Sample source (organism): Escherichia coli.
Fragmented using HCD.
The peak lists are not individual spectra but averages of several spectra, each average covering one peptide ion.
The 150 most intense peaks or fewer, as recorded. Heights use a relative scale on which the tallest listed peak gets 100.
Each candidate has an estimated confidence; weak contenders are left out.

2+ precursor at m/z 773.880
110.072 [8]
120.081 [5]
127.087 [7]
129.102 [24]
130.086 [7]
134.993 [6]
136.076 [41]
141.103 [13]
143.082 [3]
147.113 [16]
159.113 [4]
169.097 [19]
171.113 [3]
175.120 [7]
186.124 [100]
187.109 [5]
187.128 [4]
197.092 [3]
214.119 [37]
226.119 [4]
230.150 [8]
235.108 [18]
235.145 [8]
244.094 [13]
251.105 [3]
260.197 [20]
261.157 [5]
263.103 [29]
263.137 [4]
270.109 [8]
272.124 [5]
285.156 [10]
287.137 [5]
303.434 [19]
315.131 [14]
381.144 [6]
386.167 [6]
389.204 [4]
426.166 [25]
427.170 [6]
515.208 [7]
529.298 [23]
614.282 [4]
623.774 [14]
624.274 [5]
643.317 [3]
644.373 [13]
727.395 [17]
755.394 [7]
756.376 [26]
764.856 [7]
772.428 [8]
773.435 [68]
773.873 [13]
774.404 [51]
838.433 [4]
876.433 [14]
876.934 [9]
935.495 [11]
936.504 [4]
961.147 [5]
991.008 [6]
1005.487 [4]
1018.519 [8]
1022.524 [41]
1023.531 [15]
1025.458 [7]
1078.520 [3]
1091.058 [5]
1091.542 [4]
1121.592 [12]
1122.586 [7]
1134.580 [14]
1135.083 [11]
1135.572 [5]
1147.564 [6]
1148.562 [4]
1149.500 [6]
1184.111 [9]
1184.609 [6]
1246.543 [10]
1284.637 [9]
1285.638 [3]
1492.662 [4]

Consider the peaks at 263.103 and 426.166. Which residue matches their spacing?
gap=163.063; residue=tyrosine (Y); residue mass=163.063

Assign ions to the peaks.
[(147.113, "y1 +K"), (260.197, "y2 +L"), (644.373, "y6"), (935.495, "y8 +YQ"), (1022.524, "y9 +S"), (1121.592, "y10 +V"), (263.103, "b2 +DF"), (426.166, "b3 +Y"), (129.102, "y1-H2O"), (130.086, "y1-NH3"), (235.108, "a2"), (773.873, "parent++"), (120.081, "F immonium"), (136.076, "Y immonium"), (427.170, "b3 iso1"), (936.504, "y8 iso1"), (1023.531, "y9 iso1"), (1122.586, "y10 iso1")]

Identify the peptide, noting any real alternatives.
DFYVSYQGQQALK
Probability correct: 0.99

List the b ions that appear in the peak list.
b2 and b3.